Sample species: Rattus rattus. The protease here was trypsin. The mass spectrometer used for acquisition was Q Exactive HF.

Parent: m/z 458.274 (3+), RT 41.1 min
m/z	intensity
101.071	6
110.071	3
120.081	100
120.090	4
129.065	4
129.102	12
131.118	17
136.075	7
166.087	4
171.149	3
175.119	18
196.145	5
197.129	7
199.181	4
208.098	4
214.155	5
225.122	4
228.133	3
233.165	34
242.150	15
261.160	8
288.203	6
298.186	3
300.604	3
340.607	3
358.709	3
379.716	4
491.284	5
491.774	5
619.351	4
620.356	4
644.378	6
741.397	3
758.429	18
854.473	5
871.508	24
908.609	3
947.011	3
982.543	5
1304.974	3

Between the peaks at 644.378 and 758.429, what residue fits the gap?
It works out to 114.051, which fits asparagine (N) (residue mass 114.043).

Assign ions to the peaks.
175.119 y1; 288.203 y2; 644.378 y5; 758.429 y6; 379.716 y6 2+; 871.508 y7; 261.160 b2; 741.397 y6-NH3; 854.473 y7-NH3; 982.543 y8-NH3; 491.774 y8-NH3 2+; 233.165 a2; 214.155 int LQ-CO; 228.133 int LN; 242.150 int LQ; 101.071 Q immonium; 120.081 F immonium

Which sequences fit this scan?
1. FILQLNNNKIR: 99%

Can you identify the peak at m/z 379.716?
The ion y6 2+ gives the peak at m/z 379.716; it corresponds to the last 6 residues (NNNKIR), charge 2+.

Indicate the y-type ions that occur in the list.
y1, y2, y5, y6 and y7.

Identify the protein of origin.
Chondroadherin (Chad, O70210, Rattus norvegicus), residues 149 to 159.

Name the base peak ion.
The annotation at m/z 120.081 is F immonium, which stands for the immonium ion of phenylalanine.